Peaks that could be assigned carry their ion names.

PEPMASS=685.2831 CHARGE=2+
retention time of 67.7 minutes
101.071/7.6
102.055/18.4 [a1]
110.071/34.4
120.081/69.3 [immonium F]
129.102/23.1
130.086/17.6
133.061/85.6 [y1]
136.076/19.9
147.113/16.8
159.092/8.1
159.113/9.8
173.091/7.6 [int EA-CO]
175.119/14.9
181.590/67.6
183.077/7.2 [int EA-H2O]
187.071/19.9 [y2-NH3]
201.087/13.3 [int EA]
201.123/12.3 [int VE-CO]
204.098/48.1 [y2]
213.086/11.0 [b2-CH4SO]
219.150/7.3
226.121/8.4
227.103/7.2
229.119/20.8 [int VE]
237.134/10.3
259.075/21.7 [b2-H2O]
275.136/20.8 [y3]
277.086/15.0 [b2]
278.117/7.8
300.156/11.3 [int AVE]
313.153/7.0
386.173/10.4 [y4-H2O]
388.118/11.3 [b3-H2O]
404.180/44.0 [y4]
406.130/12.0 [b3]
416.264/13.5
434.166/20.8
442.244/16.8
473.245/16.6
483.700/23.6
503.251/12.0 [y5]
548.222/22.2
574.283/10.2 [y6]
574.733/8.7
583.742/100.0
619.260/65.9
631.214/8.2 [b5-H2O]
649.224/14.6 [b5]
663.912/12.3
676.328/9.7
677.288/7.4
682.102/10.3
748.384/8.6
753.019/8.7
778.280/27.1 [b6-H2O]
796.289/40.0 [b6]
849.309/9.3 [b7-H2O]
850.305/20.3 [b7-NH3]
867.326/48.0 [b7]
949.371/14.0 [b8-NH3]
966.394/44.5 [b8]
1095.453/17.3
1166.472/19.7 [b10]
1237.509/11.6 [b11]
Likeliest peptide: EM[Oxidation]EENFAVEAAN
ID confidence: secure
Chemical formula: C56H84N14O24S
Intensity explained: 54%
Bond coverage: 9 of 11
Protein's organism: Homo sapiens
Observed mass: 1368.552 Da

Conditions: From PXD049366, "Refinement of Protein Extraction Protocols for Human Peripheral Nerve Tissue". The sample is from Homo sapiens. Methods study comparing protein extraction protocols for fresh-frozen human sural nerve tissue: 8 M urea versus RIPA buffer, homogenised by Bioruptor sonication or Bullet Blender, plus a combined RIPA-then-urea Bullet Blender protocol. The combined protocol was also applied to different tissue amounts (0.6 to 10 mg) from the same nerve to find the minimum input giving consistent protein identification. enzyme=trypsin. MS2 spectra: HCD, acquired on Orbitrap Eclipse.